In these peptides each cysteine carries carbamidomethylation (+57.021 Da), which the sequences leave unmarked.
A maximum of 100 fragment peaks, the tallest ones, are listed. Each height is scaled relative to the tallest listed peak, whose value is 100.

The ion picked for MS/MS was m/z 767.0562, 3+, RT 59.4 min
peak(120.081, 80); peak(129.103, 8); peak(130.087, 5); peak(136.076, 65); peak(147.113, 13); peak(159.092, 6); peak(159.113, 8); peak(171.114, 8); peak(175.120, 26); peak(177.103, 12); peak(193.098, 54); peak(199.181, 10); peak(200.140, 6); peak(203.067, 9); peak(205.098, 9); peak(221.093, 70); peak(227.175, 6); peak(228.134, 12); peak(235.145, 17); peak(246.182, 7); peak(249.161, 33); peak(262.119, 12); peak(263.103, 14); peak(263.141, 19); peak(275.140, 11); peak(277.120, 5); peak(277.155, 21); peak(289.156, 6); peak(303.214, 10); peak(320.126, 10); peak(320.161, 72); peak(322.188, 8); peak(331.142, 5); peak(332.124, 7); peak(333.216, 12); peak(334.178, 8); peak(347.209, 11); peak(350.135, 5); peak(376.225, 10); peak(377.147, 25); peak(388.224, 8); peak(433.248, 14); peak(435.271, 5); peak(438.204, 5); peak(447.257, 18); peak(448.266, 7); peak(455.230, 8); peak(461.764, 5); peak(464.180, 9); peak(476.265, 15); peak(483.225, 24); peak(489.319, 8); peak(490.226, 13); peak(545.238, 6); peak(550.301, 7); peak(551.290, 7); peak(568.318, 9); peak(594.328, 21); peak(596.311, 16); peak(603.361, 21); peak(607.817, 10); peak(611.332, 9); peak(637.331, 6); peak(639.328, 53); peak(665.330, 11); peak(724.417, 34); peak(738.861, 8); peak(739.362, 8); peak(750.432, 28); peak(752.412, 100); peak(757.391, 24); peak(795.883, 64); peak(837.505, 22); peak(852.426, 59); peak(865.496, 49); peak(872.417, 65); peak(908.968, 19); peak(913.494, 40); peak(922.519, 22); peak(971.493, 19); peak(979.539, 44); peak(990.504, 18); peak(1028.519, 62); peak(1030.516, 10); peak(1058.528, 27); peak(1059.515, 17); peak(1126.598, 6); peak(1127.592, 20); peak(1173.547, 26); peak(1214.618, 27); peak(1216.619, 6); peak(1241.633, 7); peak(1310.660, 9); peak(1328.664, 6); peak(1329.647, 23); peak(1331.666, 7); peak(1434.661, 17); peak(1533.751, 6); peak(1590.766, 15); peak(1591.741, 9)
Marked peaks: 175.120 y1 +R, 303.214 y2 +K, 489.319 y4 +SV, 603.361 y5 +N, 750.432 y6 +F, 913.494 y7 +Y, 1028.519 y8 +D, 1127.592 y9 +V, 1214.618 y10 +S, 607.817 y10++, 1329.647 y11 +D, 665.330 y11++, 738.861 y12++ +F, 1533.751 y13 +G, 1590.766 y14 +G, 795.883 y14++, 852.426 y15++ +I, 908.968 y16++ +I, 990.504 y17++ +Y, 221.093 b2 +GY, 320.161 b3 +V, 483.225 b4 +Y, 596.311 b5 +I, 193.098 a2, 455.230 a4, 568.318 a5, 171.114 internal IG, 177.103 internal GF-CO, 199.181 internal II-CO, 203.067 internal DS, 205.098 internal GF, 227.175 internal II, 228.134 internal IGG, 235.145 internal YV-CO, 249.161 internal YI-CO, 262.119 internal FN, 263.103 internal FD, 263.141 internal YV, 277.155 internal YI, 320.126 internal GFD, 332.124 internal FDS-H2O, 350.135 internal FDS, 376.225 internal VYI, 377.147 internal GGFD, 120.081 F immonium, 136.076 Y immonium, 739.362 y12++ M+1
Top hit: GYVYIIGGFDSVDYFNSVKR
Probability: 99%
Mods: none; Formula: C108H155N25O31; Precursor mass error: +6.4 ppm; Intensity explained: 57%; Bond coverage: 17 of 19; Protein match: Kelch-like protein 10 (KLHL10, Q6JEL2); Protein positions: 339-358; Taxon: Homo sapiens; Precursor neutral mass: 2298.147 Da

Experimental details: The sample analysed here came from Homo sapiens. Cleaved with trypsin. Fragmentation mode: HCD.